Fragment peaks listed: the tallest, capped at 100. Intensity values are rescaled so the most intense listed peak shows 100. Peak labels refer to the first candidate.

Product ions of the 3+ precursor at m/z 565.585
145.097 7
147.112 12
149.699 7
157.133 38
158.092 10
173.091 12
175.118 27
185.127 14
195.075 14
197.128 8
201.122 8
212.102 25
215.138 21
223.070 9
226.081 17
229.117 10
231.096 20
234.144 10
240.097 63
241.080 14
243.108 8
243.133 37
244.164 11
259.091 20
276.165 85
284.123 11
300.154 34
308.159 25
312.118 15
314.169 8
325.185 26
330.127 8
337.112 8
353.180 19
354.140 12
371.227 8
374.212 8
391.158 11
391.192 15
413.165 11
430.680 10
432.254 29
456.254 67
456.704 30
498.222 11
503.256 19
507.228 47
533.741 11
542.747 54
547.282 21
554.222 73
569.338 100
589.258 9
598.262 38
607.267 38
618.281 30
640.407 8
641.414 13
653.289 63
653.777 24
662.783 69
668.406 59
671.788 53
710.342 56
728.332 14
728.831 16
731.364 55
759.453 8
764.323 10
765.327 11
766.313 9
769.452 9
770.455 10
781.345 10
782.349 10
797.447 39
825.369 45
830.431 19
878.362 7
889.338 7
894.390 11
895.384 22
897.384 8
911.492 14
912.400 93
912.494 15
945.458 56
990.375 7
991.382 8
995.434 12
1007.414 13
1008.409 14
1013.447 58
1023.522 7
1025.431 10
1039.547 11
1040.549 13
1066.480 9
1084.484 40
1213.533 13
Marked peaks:
y1 +K: 147.112
y3 +RE: 432.254
y4 +D: 547.282
y5 +Y: 710.342
y6 +D: 825.369
y7 +S: 912.400
y7^2: 456.704
y8 +T: 1013.447
y8^2: 507.228
y9 +A: 1084.484
y9^2: 542.747
y10 +E: 1213.533
y10^2: 607.267
y11^2 +E: 671.788
y12^2 +I: 728.332
b2 +[Gln->pyro-Glu]-QQ: 240.097
b3 +I: 353.180
y7-H2O: 894.390
y8-H2O: 995.434
y8-H2O^2: 498.222
y9-H2O: 1066.480
y9-H2O^2: 533.741
y10-H2O^2: 598.262
y11-H2O^2: 662.783
b2-NH3: 223.070
a2: 212.102
a3: 325.185
internal AT-CO: 145.097
internal AT: 173.091
internal IE-CO: 215.138
internal EE-CO: 231.096
internal EE-H2O: 241.080
internal IE: 243.133
internal EE: 259.091
internal EEA-H2O: 312.118
internal EEA: 330.127
y12^2 13C: 728.831
Leading candidate: [Gln->pyro-Glu]-QQIEEATSDYDREK [confident]
Intensity explained: 45%
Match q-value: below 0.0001

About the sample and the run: Digestion of the proteins employed trypsin. Fragmentation was carried out by HCD, with Orbitrap Fusion Lumos as the instrument.